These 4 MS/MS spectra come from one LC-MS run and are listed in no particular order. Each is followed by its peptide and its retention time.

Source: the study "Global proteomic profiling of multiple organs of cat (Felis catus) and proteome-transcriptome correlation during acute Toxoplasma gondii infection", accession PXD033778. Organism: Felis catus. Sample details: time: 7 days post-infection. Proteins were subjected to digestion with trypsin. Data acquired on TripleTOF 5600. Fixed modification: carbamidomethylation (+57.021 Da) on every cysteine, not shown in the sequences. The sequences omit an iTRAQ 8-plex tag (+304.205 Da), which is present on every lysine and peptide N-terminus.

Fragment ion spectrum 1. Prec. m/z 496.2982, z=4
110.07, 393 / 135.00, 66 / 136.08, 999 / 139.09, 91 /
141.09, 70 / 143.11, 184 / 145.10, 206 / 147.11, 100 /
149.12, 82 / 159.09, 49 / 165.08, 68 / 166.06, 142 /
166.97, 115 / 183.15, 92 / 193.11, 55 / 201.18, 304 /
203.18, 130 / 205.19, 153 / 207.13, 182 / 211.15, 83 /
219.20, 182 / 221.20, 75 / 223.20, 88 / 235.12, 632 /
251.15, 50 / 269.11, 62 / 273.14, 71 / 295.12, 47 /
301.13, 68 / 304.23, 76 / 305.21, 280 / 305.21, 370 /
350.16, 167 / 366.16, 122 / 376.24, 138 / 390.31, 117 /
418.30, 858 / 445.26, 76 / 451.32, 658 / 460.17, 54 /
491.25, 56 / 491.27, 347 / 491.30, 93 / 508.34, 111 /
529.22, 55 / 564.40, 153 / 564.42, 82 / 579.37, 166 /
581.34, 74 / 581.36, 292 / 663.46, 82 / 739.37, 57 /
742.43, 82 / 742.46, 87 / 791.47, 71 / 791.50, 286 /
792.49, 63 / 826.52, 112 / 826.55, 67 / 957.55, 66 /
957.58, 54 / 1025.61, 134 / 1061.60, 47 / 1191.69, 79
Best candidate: IYPLPHMYVIK
Assignment confidence: secure, 99%
Competing matches: none
Ion assignments:
110.07, 393 = imm(H) / 135.00, 66 = ? / 136.08, 999 = imm(Y) / 139.09, 91 = ? /
141.09, 70 = ? / 143.11, 184 = ? / 145.10, 206 = ? / 147.11, 100 = ? /
149.12, 82 = ? / 159.09, 49 = ? / 165.08, 68 = ? / 166.06, 142 = ? /
166.97, 115 = ? / 183.15, 92 = int PL-CO / 193.11, 55 = ? / 201.18, 304 = ? /
203.18, 130 = ? / 205.19, 153 = ? / 207.13, 182 = int PH-CO / 211.15, 83 = int PL /
219.20, 182 = ? / 221.20, 75 = ? / 223.20, 88 = ? / 235.12, 632 = int PH /
251.15, 50 = ? / 269.11, 62 = int HM / 273.14, 71 = ? / 295.12, 47 = ? /
301.13, 68 = ? / 304.23, 76 = ? / 305.21, 280 = cleaved tag / 305.21, 370 = ? /
350.16, 167 = ? / 366.16, 122 = int PHM / 376.24, 138 = ? / 390.31, 117 = a1 /
418.30, 858 = b1 / 445.26, 76 = int PLPH / 451.32, 658 = y1 / 460.17, 54 = ? /
491.25, 56 = ? / 491.27, 347 = ? / 491.30, 93 = ? / 508.34, 111 = ? /
529.22, 55 = int PHMY / 564.40, 153 = y2 / 564.42, 82 = ? / 579.37, 166 = ? /
581.34, 74 = ? / 581.36, 292 = b2 / 663.46, 82 = y3 / 739.37, 57 = ? /
742.43, 82 = ? / 742.46, 87 = ? / 791.47, 71 = ? / 791.50, 286 = b4 /
792.49, 63 = ? / 826.52, 112 = y4 / 826.55, 67 = ? / 957.55, 66 = ? /
957.58, 54 = y5 / 1025.61, 134 = b6 / 1061.60, 47 = ? / 1191.69, 79 = y7
RT: 32.5 min

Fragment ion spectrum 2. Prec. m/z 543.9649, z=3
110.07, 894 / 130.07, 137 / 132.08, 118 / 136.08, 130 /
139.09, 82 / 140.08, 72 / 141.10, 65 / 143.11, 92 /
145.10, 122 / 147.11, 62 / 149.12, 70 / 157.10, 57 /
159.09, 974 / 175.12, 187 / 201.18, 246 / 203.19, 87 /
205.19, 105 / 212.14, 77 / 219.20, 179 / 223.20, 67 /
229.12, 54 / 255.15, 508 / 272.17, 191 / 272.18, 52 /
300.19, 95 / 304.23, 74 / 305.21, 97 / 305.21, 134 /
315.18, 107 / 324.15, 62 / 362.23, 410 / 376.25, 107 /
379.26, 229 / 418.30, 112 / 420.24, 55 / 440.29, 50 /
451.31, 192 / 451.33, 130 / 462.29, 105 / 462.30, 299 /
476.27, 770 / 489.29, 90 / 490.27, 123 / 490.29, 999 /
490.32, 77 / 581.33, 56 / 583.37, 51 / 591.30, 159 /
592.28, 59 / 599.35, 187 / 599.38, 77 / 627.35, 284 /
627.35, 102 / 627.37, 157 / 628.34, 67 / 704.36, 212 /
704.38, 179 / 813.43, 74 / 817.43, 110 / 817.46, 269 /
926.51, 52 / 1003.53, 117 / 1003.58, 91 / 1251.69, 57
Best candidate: GQHWLLDGFPR
Assignment confidence: secure, 99%
Competing matches: none
Ion assignments:
110.07, 894 = imm(H) / 130.07, 137 = ? / 132.08, 118 = ? / 136.08, 130 = ? /
139.09, 82 = ? / 140.08, 72 = ? / 141.10, 65 = ? / 143.11, 92 = ? /
145.10, 122 = ? / 147.11, 62 = ? / 149.12, 70 = ? / 157.10, 57 = ? /
159.09, 974 = imm(W) / 175.12, 187 = y1 / 201.18, 246 = ? / 203.19, 87 = ? /
205.19, 105 = ? / 212.14, 77 = ? / 219.20, 179 = ? / 223.20, 67 = ? /
229.12, 54 = int LD / 255.15, 508 = y2-NH3 / 272.17, 191 = y2 / 272.18, 52 = ? /
300.19, 95 = ? / 304.23, 74 = ? / 305.21, 97 = ? / 305.21, 134 = cleaved tag /
315.18, 107 = ? / 324.15, 62 = int HW / 362.23, 410 = b1 / 376.25, 107 = ? /
379.26, 229 = ? / 418.30, 112 = ? / 420.24, 55 = ? / 440.29, 50 = ? /
451.31, 192 = ? / 451.33, 130 = ? / 462.29, 105 = ? / 462.30, 299 = a2 /
476.27, 770 = y4 / 489.29, 90 = ? / 490.27, 123 = ? / 490.29, 999 = b2 /
490.32, 77 = ? / 581.33, 56 = ? / 583.37, 51 = ? / 591.30, 159 = y5 /
592.28, 59 = ? / 599.35, 187 = a3 / 599.38, 77 = ? / 627.35, 284 = ? /
627.35, 102 = b3 / 627.37, 157 = ? / 628.34, 67 = ? / 704.36, 212 = ? /
704.38, 179 = y6 / 813.43, 74 = b4 / 817.43, 110 = ? / 817.46, 269 = y7 /
926.51, 52 = b5 / 1003.53, 117 = y8 / 1003.58, 91 = ? / 1251.69, 57 = ?
RT: 32.0 min

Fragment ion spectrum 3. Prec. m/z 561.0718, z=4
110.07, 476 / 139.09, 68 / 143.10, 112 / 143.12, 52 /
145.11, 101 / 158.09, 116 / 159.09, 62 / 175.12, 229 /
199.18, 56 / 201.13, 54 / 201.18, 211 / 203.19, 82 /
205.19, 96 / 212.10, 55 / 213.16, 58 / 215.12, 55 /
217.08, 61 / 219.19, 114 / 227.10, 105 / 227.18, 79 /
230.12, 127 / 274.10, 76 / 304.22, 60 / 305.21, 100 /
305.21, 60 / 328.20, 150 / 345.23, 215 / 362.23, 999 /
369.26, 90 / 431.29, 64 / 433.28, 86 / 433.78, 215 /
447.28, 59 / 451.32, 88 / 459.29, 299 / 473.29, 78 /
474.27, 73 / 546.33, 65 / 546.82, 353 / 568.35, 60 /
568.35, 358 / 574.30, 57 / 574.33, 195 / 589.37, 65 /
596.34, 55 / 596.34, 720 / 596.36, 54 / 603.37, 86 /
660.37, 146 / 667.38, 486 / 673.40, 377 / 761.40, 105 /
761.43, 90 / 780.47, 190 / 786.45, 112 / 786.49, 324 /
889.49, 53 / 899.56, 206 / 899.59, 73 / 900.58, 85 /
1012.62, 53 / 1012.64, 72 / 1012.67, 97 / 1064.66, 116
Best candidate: KEPELFQTVSEGLR
Assignment confidence: secure, 99%
Competing matches: none
Ion assignments:
110.07, 476 = ? / 139.09, 68 = ? / 143.10, 112 = ? / 143.12, 52 = ? /
145.11, 101 = ? / 158.09, 116 = y1-NH3 / 159.09, 62 = ? / 175.12, 229 = y1 /
199.18, 56 = ? / 201.13, 54 = ? / 201.18, 211 = ? / 203.19, 82 = ? /
205.19, 96 = ? / 212.10, 55 = ? / 213.16, 58 = ? / 215.12, 55 = ? /
217.08, 61 = ? / 219.19, 114 = ? / 227.10, 105 = ? / 227.18, 79 = ? /
230.12, 127 = ? / 274.10, 76 = ? / 304.22, 60 = ? / 305.21, 100 = ? /
305.21, 60 = cleaved tag / 328.20, 150 = y3-NH3 / 345.23, 215 = y3 / 362.23, 999 = ? /
369.26, 90 = b1 2+ / 431.29, 64 = ? / 433.28, 86 = ? / 433.78, 215 = b2 2+ /
447.28, 59 = ? / 451.32, 88 = ? / 459.29, 299 = ? / 473.29, 78 = ? /
474.27, 73 = y4 / 546.33, 65 = ? / 546.82, 353 = b4 2+ / 568.35, 60 = ? /
568.35, 358 = ? / 574.30, 57 = ? / 574.33, 195 = ? / 589.37, 65 = ? /
596.34, 55 = ? / 596.34, 720 = ? / 596.36, 54 = ? / 603.37, 86 = b5 2+ /
660.37, 146 = y6 / 667.38, 486 = ? / 673.40, 377 = ? / 761.40, 105 = ? /
761.43, 90 = y7 / 780.47, 190 = ? / 786.45, 112 = ? / 786.49, 324 = ? /
889.49, 53 = y8 / 899.56, 206 = ? / 899.59, 73 = ? / 900.58, 85 = ? /
1012.62, 53 = ? / 1012.64, 72 = ? / 1012.67, 97 = ? / 1064.66, 116 = ?
RT: 31.7 min

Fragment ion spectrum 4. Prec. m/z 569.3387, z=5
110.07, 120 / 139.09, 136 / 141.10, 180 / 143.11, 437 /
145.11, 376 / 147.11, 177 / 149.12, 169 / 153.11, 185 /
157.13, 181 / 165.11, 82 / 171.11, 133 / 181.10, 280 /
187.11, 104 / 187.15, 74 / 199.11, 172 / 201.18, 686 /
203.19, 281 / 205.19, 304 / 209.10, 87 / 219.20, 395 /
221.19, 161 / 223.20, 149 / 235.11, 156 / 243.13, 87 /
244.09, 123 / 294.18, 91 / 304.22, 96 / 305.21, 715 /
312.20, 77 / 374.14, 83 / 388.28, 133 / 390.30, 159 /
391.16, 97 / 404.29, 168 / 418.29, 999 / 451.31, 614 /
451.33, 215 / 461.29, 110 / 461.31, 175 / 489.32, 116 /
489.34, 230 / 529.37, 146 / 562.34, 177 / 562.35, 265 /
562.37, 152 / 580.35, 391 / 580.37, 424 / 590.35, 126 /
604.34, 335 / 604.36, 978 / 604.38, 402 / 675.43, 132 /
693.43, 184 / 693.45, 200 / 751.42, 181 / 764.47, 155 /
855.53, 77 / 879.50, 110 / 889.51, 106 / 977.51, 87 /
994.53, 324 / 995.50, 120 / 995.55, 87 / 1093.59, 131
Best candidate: IADFQDVLKEPTIALEK
Assignment confidence: secure, 99%
Competing matches: none
Ion assignments:
110.07, 120 = ? / 139.09, 136 = ? / 141.10, 180 = ? / 143.11, 437 = ? /
145.11, 376 = ? / 147.11, 177 = ? / 149.12, 169 = ? / 153.11, 185 = ? /
157.13, 181 = ? / 165.11, 82 = ? / 171.11, 133 = ? / 181.10, 280 = ? /
187.11, 104 = ? / 187.15, 74 = ? / 199.11, 172 = ? / 201.18, 686 = ? /
203.19, 281 = ? / 205.19, 304 = ? / 209.10, 87 = ? / 219.20, 395 = ? /
221.19, 161 = ? / 223.20, 149 = ? / 235.11, 156 = ? / 243.13, 87 = ? /
244.09, 123 = ? / 294.18, 91 = ? / 304.22, 96 = ? / 305.21, 715 = ? /
312.20, 77 = ? / 374.14, 83 = ? / 388.28, 133 = ? / 390.30, 159 = a1 /
391.16, 97 = int DFQ / 404.29, 168 = ? / 418.29, 999 = b1 / 451.31, 614 = y1 /
451.33, 215 = ? / 461.29, 110 = ? / 461.31, 175 = ? / 489.32, 116 = ? /
489.34, 230 = b2 / 529.37, 146 = ? / 562.34, 177 = ? / 562.35, 265 = y2-H2O /
562.37, 152 = ? / 580.35, 391 = y2 / 580.37, 424 = ? / 590.35, 126 = ? /
604.34, 335 = ? / 604.36, 978 = b3 / 604.38, 402 = ? / 675.43, 132 = y3-H2O /
693.43, 184 = y3 / 693.45, 200 = ? / 751.42, 181 = b4 / 764.47, 155 = y4 /
855.53, 77 = ? / 879.50, 110 = b5 / 889.51, 106 = ? / 977.51, 87 = b6-NH3 /
994.53, 324 = b6 / 995.50, 120 = ? / 995.55, 87 = ? / 1093.59, 131 = b7
RT: 38.9 min